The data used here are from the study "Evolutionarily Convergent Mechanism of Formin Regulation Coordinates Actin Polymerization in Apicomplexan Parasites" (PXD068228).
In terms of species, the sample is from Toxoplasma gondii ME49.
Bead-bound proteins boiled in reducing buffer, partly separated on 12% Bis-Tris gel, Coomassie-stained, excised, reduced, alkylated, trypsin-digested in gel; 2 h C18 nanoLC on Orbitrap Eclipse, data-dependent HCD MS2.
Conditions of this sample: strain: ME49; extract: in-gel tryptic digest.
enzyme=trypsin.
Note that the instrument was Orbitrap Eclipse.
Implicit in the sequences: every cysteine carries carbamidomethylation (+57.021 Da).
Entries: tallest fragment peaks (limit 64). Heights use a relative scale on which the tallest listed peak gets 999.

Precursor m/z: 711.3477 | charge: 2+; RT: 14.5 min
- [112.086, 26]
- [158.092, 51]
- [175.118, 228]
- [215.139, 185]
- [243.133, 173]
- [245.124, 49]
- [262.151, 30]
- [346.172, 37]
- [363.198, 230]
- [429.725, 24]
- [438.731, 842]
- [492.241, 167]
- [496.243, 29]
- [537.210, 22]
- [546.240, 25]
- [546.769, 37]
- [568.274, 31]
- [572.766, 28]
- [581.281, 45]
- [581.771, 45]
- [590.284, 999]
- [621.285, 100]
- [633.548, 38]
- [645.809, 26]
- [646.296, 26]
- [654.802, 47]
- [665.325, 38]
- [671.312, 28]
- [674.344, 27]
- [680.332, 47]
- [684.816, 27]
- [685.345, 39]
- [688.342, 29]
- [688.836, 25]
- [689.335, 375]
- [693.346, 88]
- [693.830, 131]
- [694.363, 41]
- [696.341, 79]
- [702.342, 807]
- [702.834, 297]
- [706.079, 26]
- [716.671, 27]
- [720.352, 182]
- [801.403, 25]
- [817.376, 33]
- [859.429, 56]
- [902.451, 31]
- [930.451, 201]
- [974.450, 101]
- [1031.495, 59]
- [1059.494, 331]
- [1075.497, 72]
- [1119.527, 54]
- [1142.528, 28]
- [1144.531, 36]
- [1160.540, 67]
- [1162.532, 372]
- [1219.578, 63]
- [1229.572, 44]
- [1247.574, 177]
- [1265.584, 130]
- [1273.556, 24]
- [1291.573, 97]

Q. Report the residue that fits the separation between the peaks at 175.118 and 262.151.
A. The gap amounts to 87.033; the matching residue is serine (S) at residue mass 87.032.

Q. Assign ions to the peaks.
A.
175.118,y1
262.151,y2
363.198,y3
492.241,y4
621.285,y5
720.352,y6
438.731,y7^2
496.243,y8^2
546.769,y9^2
590.284,y10^2
654.802,y11^2
243.133,b2
546.240,b5
702.342,b6
801.403,b7
930.451,b8
1059.494,b9
1160.540,b10
1247.574,b11
158.092,y1-NH3
245.124,y2-NH3
346.172,y3-NH3
859.429,y7-NH3
429.725,y7-H2O^2
974.450,y8-NH3
1075.497,y9-NH3
1162.532,y10-NH3
581.281,y10-H2O^2
581.771,y10-NH3^2
1291.573,y11-NH3
646.296,y11-NH3^2
1142.528,b10-H2O
1229.572,b11-H2O
215.139,a2
674.344,a6
902.451,a8
1031.495,a9
1219.578,a11
702.834,precursor-NH3^2
112.086,R-NH3 immonium

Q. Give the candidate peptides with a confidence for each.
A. LESTDRVEETSR - very high

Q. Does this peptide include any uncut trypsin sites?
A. Missed sites: 1, after R6.

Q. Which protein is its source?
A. Uncharacterized protein (TGME49_217680, S8EUV4), residues 1024 to 1035.

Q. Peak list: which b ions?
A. b2, b5, b6, b7, b8, b9, b10 and b11.

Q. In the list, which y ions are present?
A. y1, y2, y3, y4, y5, y6, y7, y8, y9, y10 and y11.